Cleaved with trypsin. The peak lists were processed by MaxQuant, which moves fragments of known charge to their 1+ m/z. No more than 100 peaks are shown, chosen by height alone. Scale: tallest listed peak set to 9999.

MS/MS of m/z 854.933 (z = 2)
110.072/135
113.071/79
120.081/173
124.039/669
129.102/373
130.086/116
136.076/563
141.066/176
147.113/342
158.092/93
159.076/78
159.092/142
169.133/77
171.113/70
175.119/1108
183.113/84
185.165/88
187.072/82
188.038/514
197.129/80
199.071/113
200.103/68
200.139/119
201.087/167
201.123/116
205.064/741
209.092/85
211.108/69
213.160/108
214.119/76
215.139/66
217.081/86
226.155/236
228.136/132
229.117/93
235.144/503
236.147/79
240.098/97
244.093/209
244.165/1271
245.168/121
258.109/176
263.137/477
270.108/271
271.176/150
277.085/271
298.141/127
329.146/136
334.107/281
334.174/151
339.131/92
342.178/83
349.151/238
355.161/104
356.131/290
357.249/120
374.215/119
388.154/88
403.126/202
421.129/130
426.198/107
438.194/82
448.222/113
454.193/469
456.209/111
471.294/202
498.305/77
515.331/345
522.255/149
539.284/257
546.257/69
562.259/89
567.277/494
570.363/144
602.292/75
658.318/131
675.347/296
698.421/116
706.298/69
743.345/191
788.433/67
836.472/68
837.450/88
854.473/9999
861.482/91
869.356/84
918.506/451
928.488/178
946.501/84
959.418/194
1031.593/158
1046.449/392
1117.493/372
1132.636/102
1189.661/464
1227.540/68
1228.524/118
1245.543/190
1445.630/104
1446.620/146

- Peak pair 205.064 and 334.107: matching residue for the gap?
  Subtraction gives 129.043, which matches the residue mass of glutamate (E) (129.043).

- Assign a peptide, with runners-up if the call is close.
  GM(+15.99)ESVGTIGYQVNIPK, very strong

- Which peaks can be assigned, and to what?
  244.17 (y2), 205.06 (b2), 136.08 (imm(Y)), 1189.66 (y11), 918.51 (y8), 129.10 (y1-H2O), 147.11 (y1), 334.11 (b3), 270.11 (b3-CH4SO), 349.15 (int. GYQ), 226.16 (y2-H2O), 471.29 (y4), 403.13 (b4-H2O), 141.07 (b2-CH4SO), 1031.59 (y9), 334.17 (int. IGY), 570.36 (y5), 245.17 (y2 M+1), 357.25 (y3), 130.09 (y1-NH3), 698.42 (y6), 448.22 (int. GYQV), 456.21 (b5-CH4SO), 1132.64 (y10), 861.48 (y7), 342.18 (int. QVN)